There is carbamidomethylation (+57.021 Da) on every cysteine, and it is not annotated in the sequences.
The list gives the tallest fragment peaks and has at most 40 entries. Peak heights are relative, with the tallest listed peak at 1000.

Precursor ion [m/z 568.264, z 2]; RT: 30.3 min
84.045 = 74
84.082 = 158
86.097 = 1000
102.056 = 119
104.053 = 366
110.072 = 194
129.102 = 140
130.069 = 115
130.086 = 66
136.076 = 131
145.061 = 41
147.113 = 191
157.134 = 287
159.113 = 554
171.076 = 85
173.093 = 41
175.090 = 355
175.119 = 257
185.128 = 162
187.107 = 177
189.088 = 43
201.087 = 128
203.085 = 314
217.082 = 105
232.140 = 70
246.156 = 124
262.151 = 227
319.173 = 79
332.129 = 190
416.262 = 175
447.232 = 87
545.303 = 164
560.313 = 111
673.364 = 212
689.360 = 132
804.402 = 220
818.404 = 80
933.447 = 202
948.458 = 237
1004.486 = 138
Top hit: MAEMQEGLAR (confidence 0.99)
Modifications: none; Chemical formula: C45H78N14O16S2; Theoretical neutral mass: 1134.5162 Da; Bond coverage: 8 of 9; Species: Paracoccus denitrificans
Peak assignments: 86.097 imm. L/I | 104.053 imm. M | 175.090 a2 | 203.085 b2 | 157.134 internal LA-CO | 175.119 y1 | 804.402 y7 | 673.364 y6 | 933.447 y8 | 332.129 b3 | 416.262 y4 | 545.303 y5 | 185.128 internal LA | 1004.486 y9 | 201.087 internal AE | 246.156 y2 | 102.056 imm. E | 84.045 imm. E-H2O | 173.093 internal AE-CO

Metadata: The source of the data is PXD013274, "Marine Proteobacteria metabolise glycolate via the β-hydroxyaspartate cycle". The sample comes from Paracoccus denitrificans PD1222. Experimental condition: strain: PD1222; material: cells; time: mid-exponential phase; extract: SDS lysate, tryptic peptides (SP3). Enzyme used for proteolysis: trypsin. The mass spectrometer used for acquisition was Q Exactive.